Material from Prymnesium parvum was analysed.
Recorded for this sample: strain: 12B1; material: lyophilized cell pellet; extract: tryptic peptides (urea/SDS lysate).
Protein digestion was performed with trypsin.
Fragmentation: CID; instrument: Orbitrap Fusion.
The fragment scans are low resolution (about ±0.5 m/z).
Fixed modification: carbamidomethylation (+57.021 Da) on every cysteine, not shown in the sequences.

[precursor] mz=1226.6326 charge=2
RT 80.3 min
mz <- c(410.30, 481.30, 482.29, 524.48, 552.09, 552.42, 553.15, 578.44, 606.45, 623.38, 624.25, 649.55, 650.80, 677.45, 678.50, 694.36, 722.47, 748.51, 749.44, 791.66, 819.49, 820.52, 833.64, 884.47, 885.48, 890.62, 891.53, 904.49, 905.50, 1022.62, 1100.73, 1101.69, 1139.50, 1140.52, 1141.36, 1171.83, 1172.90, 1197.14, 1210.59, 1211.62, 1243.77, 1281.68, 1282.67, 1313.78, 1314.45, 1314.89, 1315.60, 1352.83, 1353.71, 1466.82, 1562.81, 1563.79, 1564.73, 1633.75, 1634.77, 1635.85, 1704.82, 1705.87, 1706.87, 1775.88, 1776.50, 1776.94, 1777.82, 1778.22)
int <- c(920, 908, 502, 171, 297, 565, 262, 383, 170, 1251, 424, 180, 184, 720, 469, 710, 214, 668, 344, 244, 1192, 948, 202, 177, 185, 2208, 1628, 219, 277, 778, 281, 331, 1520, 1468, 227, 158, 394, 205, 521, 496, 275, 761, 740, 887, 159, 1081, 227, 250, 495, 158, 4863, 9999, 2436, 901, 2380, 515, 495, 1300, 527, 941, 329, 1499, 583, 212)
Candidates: {"APVAAPAVAAAPIAAAPASYSSEEAAK": "good"}
PTMs: none | Formula: C109H174N28O36 | Theoretical neutral mass: 2451.2646 Da | Mass error: -5.7 ppm | Share of listed intensity explained: 35% | Protein's organism: Prymnesium parvum
Annotated peaks: 410.30 b5, 578.44 b7, 677.45 b8, 748.51 b9, 749.44 b9 13C, 819.49 b10, 884.47 y8, 890.62 b11, 1100.73 b13, 1139.50 y11, 1171.83 b14, 1210.59 y12, 1211.62 y12 13C, 1281.68 y13, 1282.67 y13 13C, 1313.78 b16, 1562.81 y16, 1633.75 y17, 1704.82 y18, 1775.88 y19